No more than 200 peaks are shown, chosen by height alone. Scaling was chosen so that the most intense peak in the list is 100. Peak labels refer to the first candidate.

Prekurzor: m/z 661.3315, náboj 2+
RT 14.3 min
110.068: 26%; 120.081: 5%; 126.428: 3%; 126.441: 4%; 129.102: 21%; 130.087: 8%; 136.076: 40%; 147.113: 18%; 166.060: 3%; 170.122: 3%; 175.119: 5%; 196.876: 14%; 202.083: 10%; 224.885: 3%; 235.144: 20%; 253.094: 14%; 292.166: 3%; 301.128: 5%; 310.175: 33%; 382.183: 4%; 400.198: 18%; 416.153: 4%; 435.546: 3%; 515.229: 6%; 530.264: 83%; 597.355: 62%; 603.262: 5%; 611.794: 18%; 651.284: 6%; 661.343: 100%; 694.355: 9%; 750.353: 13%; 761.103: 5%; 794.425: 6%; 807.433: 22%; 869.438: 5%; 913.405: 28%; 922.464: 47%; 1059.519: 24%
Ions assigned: 147.113 [y1 +K] | 310.175 [y2 +Y] | 694.355 [y6] | 807.433 [y7 +I] | 922.464 [y8 +D] | 1059.519 [y9 +H] | 530.264 [y9²⁺] | 611.794 [y10²⁺ +Y] | 400.198 [b3 +VYH] | 515.229 [b4 +D] | 913.405 [b8] | 129.102 [y1-H2O] | 130.087 [y1-NH3] | 292.166 [y2-H2O] | 382.183 [b3-H2O] | 235.144 [a2] | 253.094 [internal HD] | 301.128 [internal YH] | 416.153 [internal YHD] | 110.068 [Imm-H] | 136.076 [Imm-Y]
ID: VYHDINNGVYK
Match confidence: almost certain
Next best: none close
Elemental formula: C60H88N16O18 | Theoretical neutral mass: 1320.6463 Da | Intensity explained: 64% | Protein match: Glutathione S-transferase omega-like 2 (SMACR_01776, A0A8S9A670) | Position in protein: 269-279 | Organism: Sordaria macrospora | Measured neutral mass: 1320.648 Da | Peptide ends: one end was not made by the enzyme

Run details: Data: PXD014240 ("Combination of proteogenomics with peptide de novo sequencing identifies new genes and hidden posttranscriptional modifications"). Taxon: Sordaria macrospora. The sample: strain: R19027 (wild type); genotype: wild type; genome: PRJNA391581; material: mycelium; time: 7 days; medium: BMM liquid medium; method: trypsin digestion, pH 8. Proteins were subjected to digestion with trypsin.